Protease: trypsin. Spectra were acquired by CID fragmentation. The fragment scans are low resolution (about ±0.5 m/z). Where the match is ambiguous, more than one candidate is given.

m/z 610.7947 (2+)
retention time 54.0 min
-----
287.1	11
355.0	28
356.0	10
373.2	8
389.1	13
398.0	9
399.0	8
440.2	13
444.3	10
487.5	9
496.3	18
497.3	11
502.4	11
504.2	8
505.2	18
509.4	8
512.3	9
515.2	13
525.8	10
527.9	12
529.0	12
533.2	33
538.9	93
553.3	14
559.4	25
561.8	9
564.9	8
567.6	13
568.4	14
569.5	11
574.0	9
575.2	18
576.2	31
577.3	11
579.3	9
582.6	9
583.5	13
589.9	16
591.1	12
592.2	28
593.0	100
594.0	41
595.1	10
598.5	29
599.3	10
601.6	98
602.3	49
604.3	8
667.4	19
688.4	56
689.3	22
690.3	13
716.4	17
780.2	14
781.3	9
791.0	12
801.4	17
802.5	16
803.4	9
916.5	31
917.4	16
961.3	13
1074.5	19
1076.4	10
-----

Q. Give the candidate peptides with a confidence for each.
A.
  GSC[+57.0215]DIEDALLK, 99%

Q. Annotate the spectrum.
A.
287.1  b3-H2O
373.2  y3
444.3  y4
515.2  b5-H2O
533.2  b5
538.9  y9^2+
559.4  y5
601.6  prec-H2O^2+
688.4  y6
689.3  y6 isotope
801.4  y7
916.5  y8
917.4  y8 isotope
961.3  b9
1074.5  b10
1076.4  y9